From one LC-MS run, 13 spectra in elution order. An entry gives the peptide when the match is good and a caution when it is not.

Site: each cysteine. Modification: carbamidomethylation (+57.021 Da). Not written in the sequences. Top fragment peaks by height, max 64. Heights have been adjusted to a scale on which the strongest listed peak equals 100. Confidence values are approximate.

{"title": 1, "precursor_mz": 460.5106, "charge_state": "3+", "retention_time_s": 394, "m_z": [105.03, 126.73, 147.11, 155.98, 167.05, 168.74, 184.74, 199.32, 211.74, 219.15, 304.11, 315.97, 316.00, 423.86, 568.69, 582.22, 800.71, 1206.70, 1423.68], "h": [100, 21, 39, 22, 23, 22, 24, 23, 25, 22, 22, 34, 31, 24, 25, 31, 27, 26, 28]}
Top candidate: unidentified

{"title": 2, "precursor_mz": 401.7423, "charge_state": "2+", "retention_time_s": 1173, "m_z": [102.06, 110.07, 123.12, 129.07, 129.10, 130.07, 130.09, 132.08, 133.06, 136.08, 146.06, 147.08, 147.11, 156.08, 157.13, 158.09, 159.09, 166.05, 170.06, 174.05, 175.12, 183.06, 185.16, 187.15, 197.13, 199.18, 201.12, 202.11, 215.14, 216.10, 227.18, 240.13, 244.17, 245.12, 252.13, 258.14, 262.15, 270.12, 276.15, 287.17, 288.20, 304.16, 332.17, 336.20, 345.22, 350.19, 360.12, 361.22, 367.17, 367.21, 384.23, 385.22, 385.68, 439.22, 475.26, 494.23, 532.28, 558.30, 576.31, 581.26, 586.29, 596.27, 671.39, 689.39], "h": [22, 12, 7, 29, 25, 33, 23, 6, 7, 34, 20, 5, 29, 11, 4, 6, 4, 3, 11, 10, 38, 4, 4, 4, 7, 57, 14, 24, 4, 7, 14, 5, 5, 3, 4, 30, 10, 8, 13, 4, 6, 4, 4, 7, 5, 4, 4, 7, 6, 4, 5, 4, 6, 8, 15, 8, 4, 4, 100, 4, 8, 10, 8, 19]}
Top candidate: LLTNVSR (confidence 95%)
PTMs: none; Chemical formula: C34H63N11O11; Precursor error: -1.0 ppm; Order not fixed by the main ion series: none
Peak identities: y(1)-NH3+ at 158.09, y(1)+ at 175.12, a(2)+ at 199.18, b(2)+ at 227.18, y(2)-NH3+ at 245.12, y(2)+ at 262.15, y(6)-H2O++ at 336.20, y(3)+ at 361.22, y(4)+ at 475.26, y(5)-H2O+ at 558.30, y(5)+ at 576.31, y(6)-H2O+ at 671.39, y(6)+ at 689.39

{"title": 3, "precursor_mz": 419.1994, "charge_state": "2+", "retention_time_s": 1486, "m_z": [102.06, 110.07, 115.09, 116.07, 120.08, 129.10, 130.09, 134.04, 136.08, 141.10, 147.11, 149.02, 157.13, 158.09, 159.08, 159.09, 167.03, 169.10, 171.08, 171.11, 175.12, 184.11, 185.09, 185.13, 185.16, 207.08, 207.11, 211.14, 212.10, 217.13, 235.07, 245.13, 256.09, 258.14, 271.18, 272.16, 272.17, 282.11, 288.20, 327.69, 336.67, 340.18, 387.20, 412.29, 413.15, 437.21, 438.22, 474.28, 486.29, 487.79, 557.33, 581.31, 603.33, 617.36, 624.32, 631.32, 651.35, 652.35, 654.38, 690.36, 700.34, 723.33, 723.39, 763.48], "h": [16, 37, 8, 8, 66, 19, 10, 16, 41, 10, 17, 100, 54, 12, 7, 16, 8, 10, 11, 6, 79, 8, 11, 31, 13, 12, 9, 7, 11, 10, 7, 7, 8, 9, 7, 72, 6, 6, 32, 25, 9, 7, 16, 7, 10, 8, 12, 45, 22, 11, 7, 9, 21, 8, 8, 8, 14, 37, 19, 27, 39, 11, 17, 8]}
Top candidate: no confident match

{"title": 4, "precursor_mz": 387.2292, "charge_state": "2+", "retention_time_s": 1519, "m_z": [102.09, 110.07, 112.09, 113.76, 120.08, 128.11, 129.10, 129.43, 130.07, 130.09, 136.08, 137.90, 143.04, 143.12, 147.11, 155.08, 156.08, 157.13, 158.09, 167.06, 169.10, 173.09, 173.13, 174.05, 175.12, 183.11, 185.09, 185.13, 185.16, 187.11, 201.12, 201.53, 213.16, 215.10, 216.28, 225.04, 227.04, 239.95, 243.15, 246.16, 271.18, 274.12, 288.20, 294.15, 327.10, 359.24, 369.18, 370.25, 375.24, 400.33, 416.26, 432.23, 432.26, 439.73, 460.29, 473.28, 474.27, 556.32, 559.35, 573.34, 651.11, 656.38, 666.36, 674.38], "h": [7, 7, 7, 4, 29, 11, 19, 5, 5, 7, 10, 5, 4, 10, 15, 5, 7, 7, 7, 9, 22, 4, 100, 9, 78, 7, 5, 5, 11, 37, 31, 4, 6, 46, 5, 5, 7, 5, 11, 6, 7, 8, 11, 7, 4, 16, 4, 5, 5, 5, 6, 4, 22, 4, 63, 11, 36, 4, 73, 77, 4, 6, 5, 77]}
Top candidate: VDVTALR (confidence 98%)
PTMs: none; Chemical formula: C33H60N10O11; Precursor error: -0.6 ppm; Order not fixed by the main ion series: none
Peak identities: imm R-NH3 at 112.09, internal TA-H2O at 155.08, internal AL-CO at 157.13, y(1)-NH3+ at 158.09, internal TA at 173.09, internal VT-CO at 173.13, y(1)+ at 175.12, internal VT-H2O at 183.11, internal AL at 185.13, a(2)+ at 187.11, internal VT at 201.12, b(2)+ at 215.10, y(2)-NH3+ at 271.18, y(2)+ at 288.20, y(3)+ at 359.24, y(4)+ at 460.29, y(5)+ at 559.35, y(6)-H2O+ at 656.38, y(6)+ at 674.38

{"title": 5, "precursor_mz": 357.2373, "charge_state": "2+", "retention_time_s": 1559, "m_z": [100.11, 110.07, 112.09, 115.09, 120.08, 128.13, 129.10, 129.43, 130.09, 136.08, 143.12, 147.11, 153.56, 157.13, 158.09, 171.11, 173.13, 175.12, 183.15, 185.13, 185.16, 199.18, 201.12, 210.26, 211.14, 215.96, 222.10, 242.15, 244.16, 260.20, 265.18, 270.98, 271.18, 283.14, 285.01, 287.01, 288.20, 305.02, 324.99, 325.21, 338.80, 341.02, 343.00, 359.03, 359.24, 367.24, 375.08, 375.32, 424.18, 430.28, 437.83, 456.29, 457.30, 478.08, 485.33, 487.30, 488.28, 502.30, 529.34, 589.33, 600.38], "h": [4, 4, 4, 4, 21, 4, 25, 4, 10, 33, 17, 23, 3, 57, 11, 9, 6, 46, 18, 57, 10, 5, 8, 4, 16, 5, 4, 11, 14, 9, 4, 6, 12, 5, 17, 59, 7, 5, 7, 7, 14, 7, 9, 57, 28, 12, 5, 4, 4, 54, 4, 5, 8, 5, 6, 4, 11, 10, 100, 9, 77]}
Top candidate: IAVAALR (confidence 95%)
PTMs: none; Chemical formula: C32H60N10O8; Precursor error: +0.7 ppm; Order not fixed by the main ion series: none
Peak identities: imm R-NH3 at 112.09, internal AV-CO at 143.12, a(2)+ at 157.13, y(1)-NH3+ at 158.09, internal AV at 171.11, y(1)+ at 175.12, b(2)+ at 185.13, internal AVA at 242.15, y(5)++ at 265.18, y(2)-NH3+ at 271.18, y(2)+ at 288.20, y(3)+ at 359.24, y(4)+ at 430.28, y(5)+ at 529.34, y(6)+ at 600.38

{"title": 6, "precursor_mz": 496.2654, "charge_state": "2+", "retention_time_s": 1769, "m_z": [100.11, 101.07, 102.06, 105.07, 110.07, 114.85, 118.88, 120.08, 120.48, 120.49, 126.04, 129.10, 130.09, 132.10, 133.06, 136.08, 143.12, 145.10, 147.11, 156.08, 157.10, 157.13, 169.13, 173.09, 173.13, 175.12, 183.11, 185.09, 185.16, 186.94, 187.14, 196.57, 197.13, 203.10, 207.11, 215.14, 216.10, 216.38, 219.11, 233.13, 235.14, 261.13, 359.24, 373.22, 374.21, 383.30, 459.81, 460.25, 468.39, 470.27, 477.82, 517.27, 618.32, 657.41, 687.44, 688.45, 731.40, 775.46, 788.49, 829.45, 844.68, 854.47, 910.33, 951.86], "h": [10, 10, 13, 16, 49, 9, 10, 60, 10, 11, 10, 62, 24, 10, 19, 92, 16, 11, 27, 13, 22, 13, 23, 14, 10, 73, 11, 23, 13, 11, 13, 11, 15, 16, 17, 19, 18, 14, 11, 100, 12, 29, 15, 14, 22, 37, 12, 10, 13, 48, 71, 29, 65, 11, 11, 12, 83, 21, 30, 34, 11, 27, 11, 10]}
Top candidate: M[Oxidation]IITGLGDR (confidence 80%)
Peak identities: y(1)+ at 175.12, b(2)-CH4SO+ at 197.13, a(2)+ at 233.13, b(2)+ at 261.13, b(3)+ at 374.21, y(4)+ at 460.25, y(5)+ at 517.27, y(6)+ at 618.32, y(7)+ at 731.40

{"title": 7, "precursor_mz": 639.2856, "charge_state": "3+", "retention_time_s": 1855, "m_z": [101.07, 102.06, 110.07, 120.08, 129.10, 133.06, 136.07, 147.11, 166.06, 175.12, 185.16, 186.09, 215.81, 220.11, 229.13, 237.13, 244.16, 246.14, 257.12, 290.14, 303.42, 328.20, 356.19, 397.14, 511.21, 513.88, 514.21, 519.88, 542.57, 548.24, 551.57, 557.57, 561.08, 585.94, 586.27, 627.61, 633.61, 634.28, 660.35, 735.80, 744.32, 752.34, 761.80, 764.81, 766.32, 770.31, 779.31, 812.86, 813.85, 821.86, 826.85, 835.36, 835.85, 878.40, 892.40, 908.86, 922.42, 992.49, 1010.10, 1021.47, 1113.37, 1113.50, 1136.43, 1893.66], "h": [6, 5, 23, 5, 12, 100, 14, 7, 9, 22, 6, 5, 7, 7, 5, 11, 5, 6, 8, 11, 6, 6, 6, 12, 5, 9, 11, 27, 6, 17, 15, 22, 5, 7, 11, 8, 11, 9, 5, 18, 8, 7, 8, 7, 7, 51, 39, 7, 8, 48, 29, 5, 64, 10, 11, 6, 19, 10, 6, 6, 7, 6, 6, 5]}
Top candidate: not identified

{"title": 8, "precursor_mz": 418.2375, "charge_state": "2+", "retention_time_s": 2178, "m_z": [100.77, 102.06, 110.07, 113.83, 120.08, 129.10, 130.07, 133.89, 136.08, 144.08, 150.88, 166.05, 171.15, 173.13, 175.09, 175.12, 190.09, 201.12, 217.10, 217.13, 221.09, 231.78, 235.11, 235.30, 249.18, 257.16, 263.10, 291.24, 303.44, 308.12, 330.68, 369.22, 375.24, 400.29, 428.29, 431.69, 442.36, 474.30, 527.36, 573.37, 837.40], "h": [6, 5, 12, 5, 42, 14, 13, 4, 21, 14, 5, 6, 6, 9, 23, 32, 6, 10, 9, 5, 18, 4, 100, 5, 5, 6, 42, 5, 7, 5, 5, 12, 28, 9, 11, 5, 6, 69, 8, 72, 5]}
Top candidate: DFVVTVR (confidence 60%)
Peak identities: imm F at 120.08, internal VT-CO at 173.13, y(1)+ at 175.12, internal VT at 201.12, a(2)+ at 235.11, y(2)-NH3+ at 257.16, b(2)+ at 263.10, y(3)+ at 375.24, y(4)+ at 474.30, y(5)+ at 573.37

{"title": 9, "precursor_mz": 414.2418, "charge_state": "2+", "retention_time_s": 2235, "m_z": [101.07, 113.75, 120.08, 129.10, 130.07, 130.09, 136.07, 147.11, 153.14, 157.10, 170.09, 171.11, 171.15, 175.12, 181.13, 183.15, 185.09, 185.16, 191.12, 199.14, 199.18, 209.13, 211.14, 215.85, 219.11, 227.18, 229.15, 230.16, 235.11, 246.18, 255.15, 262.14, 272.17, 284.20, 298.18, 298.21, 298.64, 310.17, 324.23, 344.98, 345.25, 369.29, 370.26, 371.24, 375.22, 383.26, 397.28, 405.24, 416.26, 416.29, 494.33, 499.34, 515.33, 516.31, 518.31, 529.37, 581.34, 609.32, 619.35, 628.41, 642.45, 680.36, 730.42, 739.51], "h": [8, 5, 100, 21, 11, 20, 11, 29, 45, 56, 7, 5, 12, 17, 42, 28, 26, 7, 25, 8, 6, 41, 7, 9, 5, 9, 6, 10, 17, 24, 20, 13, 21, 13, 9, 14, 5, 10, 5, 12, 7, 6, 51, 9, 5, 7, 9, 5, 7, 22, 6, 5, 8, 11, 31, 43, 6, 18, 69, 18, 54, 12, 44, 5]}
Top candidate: none found

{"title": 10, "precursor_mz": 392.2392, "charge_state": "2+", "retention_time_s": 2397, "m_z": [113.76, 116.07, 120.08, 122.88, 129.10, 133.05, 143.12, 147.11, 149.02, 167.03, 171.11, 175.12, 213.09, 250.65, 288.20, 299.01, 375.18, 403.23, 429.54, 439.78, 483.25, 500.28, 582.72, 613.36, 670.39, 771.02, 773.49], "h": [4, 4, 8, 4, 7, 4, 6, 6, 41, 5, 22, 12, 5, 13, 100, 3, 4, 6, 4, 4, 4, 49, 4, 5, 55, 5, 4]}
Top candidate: IGLPDIR (confidence 98%)
PTMs: none; Chemical formula: C35H62N10O10; Precursor error: -1.5 ppm; Order not fixed by the main ion series: none
Peak identities: a(2)+ at 143.12, b(2)+ at 171.11, y(1)+ at 175.12, internal PD at 213.09, y(4)++ at 250.65, y(2)+ at 288.20, y(3)+ at 403.23, y(4)-NH3+ at 483.25, y(4)+ at 500.28, y(5)+ at 613.36, y(6)+ at 670.39

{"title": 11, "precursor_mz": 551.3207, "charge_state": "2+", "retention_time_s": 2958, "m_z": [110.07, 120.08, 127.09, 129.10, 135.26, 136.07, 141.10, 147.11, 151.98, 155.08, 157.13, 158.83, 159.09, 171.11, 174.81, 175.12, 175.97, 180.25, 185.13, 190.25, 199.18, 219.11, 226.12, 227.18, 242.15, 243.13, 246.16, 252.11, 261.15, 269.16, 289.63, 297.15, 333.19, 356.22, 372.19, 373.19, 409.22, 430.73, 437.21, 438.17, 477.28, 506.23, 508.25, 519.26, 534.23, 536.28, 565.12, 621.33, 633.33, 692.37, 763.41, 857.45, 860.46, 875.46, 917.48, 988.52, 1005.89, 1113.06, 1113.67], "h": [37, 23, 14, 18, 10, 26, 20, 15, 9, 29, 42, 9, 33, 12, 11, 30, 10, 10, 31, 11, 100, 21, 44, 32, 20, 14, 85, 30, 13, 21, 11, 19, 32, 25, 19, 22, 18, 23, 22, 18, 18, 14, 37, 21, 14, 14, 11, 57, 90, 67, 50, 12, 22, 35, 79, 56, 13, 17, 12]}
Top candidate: IIELPFQNK (confidence 90%)
PTMs: none; Chemical formula: C52H84N12O14; Precursor error: +3.5 ppm; Order not fixed by the main ion series: F6-Q7
Peak identities: imm F at 120.08, y(1)-H2O+ at 129.10, y(1)+ at 147.11, a(2)+ at 199.18, b(2)+ at 227.18, y(2)+ at 261.15, b(3)+ at 356.22, y(3)-NH3+ at 372.19, internal PFQ at 373.19, y(4)+ at 536.28, y(5)+ at 633.33, y(7)-H2O+ at 857.45, y(7)+ at 875.46
Likely also present: IAGPAALFDAR (2+), giving y(1)+ at 175.12, b(2)+ at 185.13, b(3)+ at 242.15, y(2)+ at 246.16, y(4)+ at 508.25, y(5)+ at 621.33, y(6)+ at 692.37, y(7)+ at 763.41, y(8)+ at 860.46, y(9)+ at 917.48, y(10)+ at 988.52

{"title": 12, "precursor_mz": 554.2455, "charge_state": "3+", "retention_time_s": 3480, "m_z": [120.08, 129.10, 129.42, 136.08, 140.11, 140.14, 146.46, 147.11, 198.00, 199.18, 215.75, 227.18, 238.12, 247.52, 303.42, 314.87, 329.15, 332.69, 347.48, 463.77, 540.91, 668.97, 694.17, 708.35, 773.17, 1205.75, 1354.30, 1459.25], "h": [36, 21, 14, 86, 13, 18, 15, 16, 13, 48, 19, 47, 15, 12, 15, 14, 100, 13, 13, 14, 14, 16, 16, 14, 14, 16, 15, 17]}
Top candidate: unassigned

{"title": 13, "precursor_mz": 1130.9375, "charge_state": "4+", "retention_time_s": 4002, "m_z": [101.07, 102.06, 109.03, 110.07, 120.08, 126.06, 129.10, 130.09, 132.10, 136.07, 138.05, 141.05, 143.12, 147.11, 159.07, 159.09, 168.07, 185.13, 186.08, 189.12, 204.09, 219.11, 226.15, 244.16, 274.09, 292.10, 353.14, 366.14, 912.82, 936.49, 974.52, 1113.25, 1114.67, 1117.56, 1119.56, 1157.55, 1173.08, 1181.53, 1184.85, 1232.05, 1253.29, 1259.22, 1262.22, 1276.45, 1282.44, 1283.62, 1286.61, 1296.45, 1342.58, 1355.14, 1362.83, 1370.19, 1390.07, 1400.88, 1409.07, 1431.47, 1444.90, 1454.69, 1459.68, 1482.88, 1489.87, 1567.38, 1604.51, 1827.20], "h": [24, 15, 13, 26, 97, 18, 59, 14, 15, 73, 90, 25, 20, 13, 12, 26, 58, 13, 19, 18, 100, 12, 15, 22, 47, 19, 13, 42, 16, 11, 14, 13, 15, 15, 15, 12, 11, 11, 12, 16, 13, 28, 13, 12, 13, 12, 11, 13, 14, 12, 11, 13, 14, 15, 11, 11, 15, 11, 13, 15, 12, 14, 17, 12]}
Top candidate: unassigned

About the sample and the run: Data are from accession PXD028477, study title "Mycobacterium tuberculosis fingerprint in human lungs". Species listed for the study: Homo sapiens and Mycobacterium tuberculosis H37Rv. The sample: material: exhaled breath condensate; extract: total protein, trypsin digest. Enzyme: trypsin. Acquisition instrument: Q Exactive HF-X.